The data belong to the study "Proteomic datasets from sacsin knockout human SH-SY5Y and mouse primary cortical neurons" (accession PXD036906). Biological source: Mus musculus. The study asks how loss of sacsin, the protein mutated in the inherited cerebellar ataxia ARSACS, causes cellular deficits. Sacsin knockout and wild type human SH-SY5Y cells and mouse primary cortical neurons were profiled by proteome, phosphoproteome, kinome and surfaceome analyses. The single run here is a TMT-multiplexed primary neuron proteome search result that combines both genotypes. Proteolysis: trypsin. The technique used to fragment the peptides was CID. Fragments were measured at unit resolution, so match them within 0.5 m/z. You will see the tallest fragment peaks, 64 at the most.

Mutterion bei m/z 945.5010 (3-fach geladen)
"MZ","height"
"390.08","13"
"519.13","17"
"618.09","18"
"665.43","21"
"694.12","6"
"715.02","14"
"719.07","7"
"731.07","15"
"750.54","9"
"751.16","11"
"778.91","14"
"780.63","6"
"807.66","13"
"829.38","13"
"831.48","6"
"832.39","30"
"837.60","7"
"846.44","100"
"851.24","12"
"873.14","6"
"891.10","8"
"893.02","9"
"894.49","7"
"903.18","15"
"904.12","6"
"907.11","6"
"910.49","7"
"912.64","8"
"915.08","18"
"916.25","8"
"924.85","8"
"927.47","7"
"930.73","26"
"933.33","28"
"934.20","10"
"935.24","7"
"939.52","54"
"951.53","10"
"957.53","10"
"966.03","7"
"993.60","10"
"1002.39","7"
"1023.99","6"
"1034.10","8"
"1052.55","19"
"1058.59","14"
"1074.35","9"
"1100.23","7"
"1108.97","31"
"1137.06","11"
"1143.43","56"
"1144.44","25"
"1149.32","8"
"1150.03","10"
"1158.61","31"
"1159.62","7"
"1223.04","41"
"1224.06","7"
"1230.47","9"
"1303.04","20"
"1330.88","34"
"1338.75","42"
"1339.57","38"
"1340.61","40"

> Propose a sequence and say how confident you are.
[TMT6plex]-C[Carbamidomethyl]EVLC[Carbamidomethyl]NQSNK[TMT6plex]PITLTVEQSR (0.99)

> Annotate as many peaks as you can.
719.07  y(6)
832.39  y(7) +L
933.33  y(8) +T
1143.43  y(10) +PI
751.16  y(11)++ +K[TMT6plex]
807.66  y(12)++ +N
851.24  y(13)++ +S
1052.55  y(16)++ +C[Carbamidomethyl]NQ
731.07  b(4)
891.10  b(5) +C[Carbamidomethyl]
846.44  b(10)++
951.53  b(12)++ +PI
1058.59  b(14)++ +TL
1330.88  b(19)++
873.14  b(5)-H2O
390.08  y(3) or b(1)
519.13  y(4) or b(2)
618.09  y(5) or b(3)
1108.97  y(17)++ or b(15)++
1158.61  y(18)++ or b(16)++
1223.04  y(19)++ or b(17)++
939.52  p-H2O+++
934.20  y(8) 13C
1144.44  y(10) 13C

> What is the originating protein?
Transmembrane 9 superfamily member 4 (Tm9sf4, Q8BH24), residues 100 to 119.

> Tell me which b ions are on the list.
b4, b5, b10, b12, b14 and b19.

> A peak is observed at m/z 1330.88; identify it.
That's b(19)++ at m/z 1330.88, in other words the first 19 residues (CEVLCNQSNKPITLTVEQS), charge 2+.

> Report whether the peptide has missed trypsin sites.
The peptide contains none.